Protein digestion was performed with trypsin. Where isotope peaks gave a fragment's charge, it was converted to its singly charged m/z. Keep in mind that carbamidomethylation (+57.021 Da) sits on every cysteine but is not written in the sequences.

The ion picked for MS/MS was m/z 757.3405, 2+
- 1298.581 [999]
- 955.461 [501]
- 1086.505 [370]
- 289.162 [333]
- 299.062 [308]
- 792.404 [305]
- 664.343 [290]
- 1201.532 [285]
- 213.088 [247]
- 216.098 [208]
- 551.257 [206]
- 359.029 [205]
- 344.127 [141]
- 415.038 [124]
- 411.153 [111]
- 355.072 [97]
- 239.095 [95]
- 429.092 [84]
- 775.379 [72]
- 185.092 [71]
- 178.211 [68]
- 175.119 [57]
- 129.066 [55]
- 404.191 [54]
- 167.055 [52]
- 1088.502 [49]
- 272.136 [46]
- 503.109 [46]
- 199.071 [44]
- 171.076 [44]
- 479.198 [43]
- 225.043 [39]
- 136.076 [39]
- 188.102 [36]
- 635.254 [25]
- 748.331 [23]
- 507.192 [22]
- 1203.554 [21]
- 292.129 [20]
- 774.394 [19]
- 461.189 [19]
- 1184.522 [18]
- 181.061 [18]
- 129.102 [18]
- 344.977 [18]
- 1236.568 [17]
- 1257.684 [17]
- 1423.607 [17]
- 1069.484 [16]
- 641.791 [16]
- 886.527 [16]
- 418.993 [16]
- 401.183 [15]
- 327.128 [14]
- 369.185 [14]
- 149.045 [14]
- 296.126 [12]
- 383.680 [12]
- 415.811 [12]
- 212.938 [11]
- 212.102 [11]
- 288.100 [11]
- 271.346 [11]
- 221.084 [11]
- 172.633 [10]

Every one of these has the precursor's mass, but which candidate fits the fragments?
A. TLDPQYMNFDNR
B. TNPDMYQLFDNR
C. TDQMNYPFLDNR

TNPDMYQLFDNR, labeled B. Matched b and y ions per candidate: 5 for A, 11 for B and 4 for C.

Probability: 99%
Labelled peaks: 175.119 y1, 289.162 y2, 404.191 y3, 551.257 y4, 664.343 y5, 792.404 y6, 955.461 y7, 1086.505 y8, 1201.532 y9, 1298.581 y10, 216.098 b2, 272.136 y2-NH3, 774.394 y6-H2O, 775.379 y6-NH3, 1069.484 y8-NH3, 199.071 b2-NH3, 296.126 b3-NH3, 411.153 b4-NH3, 188.102 a2, 748.331 precursor-H2O(2+), 185.092 internal-PD-CO, 212.102 internal-NP, 213.088 internal-PD, 292.129 internal-YQ, 327.128 internal-NPD, 344.127 internal-PDM, 507.192 internal-PDMY, 635.254 internal-PDMYQ, 136.076 imm(Y)